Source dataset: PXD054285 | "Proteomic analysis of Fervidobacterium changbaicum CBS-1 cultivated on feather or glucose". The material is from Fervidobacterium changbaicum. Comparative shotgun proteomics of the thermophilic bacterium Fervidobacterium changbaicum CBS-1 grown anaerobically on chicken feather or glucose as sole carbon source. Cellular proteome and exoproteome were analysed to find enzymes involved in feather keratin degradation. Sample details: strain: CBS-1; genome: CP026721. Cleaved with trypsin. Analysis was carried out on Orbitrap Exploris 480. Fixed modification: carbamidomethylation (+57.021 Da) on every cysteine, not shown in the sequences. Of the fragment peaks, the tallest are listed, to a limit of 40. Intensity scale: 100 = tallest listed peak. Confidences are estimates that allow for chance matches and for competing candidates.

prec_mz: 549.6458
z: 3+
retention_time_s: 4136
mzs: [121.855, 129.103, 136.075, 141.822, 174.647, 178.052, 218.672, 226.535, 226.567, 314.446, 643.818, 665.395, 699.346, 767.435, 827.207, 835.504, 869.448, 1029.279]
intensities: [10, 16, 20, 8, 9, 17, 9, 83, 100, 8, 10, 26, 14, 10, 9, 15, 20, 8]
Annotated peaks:
665.395 → y5+
835.504 → y7+
767.435 → y13++
699.346 → b6+
869.448 → b8+
136.075 → imm Y
Proposed peptide: IAERNDLGIYILTR - strong, 90%
Molecular formula: C73H123N21O22; Monoisotopic mass: 1645.9152 Da; Backbone bonds with an ion: 5 of 13; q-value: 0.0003; Precursor neutral mass: 1645.916 Da; Stretches of unproven order: A2-D6, Y10-R14